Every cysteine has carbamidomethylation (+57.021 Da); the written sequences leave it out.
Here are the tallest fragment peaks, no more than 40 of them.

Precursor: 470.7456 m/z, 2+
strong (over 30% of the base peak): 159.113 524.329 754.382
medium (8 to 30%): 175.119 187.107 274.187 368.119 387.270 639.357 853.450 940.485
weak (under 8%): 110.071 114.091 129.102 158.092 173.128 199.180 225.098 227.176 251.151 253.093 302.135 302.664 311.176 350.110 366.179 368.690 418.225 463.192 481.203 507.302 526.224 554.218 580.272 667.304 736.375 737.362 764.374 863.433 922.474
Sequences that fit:
  SVDDHIVR, 99%
Elemental formula: C39H65N13O14
Bond coverage: 7 of 7
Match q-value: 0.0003
Matched peaks: 110.071 immonium H | 158.092 y1-NH3 | 159.113 a2 | 175.119 y1 | 187.107 b2 | 225.098 int. DH-CO | 251.151 int. HI | 253.093 int. DH | 274.187 y2 | 302.135 b3 | 311.176 y5-H2O 2+ | 366.179 int. DHI | 368.119 int. DDH | 368.690 y6-H2O 2+ | 387.270 y3 | 418.225 y7-H2O 2+ | 481.203 int. DDHI | 507.302 y4-NH3 | 524.329 y4 | 526.224 a5 | 554.218 b5 | 639.357 y5 | 667.304 b6 | 736.375 y6-H2O | 737.362 y6-NH3 | 754.382 y6 | 853.450 y7 | 940.485 prec

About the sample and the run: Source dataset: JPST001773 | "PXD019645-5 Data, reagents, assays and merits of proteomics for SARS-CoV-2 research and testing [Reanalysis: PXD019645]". The digestion used trypsin. MS/MS acquired on Orbitrap Fusion Lumos.